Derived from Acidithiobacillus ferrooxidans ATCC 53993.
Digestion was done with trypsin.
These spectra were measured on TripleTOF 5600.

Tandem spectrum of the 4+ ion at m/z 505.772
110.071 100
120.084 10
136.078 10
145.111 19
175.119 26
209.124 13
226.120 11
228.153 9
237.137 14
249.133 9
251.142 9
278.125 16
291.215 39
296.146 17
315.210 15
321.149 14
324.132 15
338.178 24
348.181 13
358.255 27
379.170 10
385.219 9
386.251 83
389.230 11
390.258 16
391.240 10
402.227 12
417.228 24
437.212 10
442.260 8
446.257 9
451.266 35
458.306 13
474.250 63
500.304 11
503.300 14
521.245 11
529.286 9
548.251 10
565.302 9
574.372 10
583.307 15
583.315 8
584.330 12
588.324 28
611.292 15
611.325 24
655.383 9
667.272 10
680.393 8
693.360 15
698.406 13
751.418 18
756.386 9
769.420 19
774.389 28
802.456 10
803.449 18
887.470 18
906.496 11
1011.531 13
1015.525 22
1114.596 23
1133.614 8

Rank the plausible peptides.
(+144.10)-IGAPQSAHVQLGEHIYR 99%

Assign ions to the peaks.
110.07 Imm-H, 136.08 Imm-Y, 175.12 y1, 226.12 internal PQ, 315.21 b2, 324.13 internal GEH, 338.18 y2, 358.26 a3, 386.25 b3, 437.21 internal LGEH, 451.27 y3, 521.25 internal PQSAH, 588.32 y4, 680.39 b6-H2O, 698.41 b6, 751.42 b7-H2O, 756.39 y6-H2O, 769.42 b7, 774.39 y6, 887.47 y7, 906.50 b8, 1015.53 y8, 1114.60 y9, 1133.61 b10

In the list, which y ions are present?
y1, y2, y3, y4, y6, y7, y8 and y9.